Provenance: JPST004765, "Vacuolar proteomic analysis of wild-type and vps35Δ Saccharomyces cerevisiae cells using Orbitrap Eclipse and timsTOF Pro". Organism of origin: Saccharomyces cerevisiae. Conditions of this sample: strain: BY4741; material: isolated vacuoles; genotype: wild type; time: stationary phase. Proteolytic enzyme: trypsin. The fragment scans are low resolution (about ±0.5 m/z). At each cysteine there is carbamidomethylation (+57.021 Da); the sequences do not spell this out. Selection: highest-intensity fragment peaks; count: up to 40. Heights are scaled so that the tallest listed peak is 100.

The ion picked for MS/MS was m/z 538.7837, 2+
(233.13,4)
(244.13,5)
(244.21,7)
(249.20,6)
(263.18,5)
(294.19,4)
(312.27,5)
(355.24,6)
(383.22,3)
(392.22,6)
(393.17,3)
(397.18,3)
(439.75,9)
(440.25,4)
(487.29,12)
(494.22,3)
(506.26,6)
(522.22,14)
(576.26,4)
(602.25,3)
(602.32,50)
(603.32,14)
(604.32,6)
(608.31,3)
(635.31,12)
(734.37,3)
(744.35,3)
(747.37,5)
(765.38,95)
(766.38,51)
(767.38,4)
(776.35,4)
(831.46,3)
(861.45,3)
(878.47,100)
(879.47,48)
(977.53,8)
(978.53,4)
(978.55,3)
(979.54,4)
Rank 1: VVIYDNEPK, probability 99%
Modified residues: none
Formula: C49H77N11O16
Explained intensity: 79%
Bonds covered: 6 of 8
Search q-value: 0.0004
Residues whose order the peaks leave open: N6-E7, P8-K9
Annotation:
y7	878.47
y6	765.38
y6 iso1	766.38
y5	602.32
y7 iso1	879.47
y5 iso1	603.32
y4	487.29
y7++	439.75
y8	977.53
y2	244.21
y3-H2O	355.24
y6-H2O	747.37
b3	312.27
y8 iso1	978.53
b3-H2O	294.19
y6++	383.22
y7-NH3	861.45